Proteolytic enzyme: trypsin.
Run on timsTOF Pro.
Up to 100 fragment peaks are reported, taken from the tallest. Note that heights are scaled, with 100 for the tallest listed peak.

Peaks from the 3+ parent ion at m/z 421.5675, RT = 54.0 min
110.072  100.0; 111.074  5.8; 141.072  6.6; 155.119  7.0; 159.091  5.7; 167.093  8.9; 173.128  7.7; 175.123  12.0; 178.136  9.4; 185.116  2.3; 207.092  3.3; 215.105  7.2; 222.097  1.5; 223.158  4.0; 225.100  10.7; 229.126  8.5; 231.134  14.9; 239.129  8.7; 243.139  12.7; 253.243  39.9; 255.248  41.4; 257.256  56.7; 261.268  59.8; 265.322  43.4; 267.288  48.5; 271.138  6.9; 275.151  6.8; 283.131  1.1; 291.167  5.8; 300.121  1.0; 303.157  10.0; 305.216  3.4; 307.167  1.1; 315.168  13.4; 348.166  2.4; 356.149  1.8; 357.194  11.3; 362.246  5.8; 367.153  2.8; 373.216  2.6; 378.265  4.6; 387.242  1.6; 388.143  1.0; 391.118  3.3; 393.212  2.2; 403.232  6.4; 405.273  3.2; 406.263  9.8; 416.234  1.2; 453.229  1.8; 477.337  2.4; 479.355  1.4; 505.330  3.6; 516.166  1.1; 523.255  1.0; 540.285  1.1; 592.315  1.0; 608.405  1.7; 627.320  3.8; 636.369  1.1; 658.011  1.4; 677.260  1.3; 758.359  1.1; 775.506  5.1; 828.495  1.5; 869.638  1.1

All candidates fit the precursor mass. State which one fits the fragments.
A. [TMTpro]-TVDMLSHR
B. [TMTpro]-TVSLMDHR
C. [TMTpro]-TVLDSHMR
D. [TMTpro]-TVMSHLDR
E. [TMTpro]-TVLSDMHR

D, peptide [TMTpro]-TVMSHLDR.

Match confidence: near certain
Ions assigned: Imm-H = 110.072 | Imm-H isotope = 111.074 | cleaved tag = 305.216 | a1 = 378.265 | y3 = 403.232 | b1 = 406.263 | a2 = 477.337 | b2 = 505.330 | y4-NH3 = 523.255 | y4 = 540.285 | y5 = 627.320 | b3 = 636.369 | y6 = 758.359